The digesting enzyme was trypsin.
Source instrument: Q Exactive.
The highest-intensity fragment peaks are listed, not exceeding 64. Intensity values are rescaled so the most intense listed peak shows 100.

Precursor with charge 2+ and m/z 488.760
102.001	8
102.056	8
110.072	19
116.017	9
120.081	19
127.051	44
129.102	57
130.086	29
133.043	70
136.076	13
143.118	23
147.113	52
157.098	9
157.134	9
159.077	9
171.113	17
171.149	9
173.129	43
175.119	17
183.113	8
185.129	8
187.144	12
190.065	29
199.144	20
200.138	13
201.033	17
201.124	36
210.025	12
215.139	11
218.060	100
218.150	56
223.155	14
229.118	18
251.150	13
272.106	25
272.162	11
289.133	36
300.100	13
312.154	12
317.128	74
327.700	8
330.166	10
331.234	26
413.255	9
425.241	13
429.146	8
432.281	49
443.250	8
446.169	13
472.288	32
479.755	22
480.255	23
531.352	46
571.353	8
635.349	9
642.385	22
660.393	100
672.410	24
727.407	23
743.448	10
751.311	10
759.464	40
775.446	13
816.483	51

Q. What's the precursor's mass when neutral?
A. 975.505 Da [(m/z − 1.00728) × 2].

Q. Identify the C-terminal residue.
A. Lysine, i.e. K.

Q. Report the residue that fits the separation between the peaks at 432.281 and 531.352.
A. Delta = 99.071; match: valine (V) (residue mass 99.068).

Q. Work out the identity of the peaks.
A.
102.056: imm(E)
129.102: y1-H2O
130.086: y1-NH3
133.043: a1
147.113: y1
157.098: GV internal
157.134: LA-CO internal
185.129: LA internal
187.144: TL-CO internal
190.065: a2
200.138: y2-H2O
201.124: y2-NH3
215.139: TL internal
218.060: b2
218.150: y2
229.118: VE internal
289.133: a3
312.154: EVT-H2O internal
317.128: b3
330.166: EVT internal
331.234: y3
432.281: y4
443.250: EVTL internal
446.169: b4
479.755: precursor-H2O++
480.255: precursor-H2O++ M+1
531.352: y5
642.385: y6-H2O
660.393: y6
759.464: y7
816.483: y8

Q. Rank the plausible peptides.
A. C(+57.02)GVEVTLAK
Probability: 0.99

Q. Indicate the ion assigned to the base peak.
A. m/z 218.060 = b2; the first 2 residues (CG), charge 1+.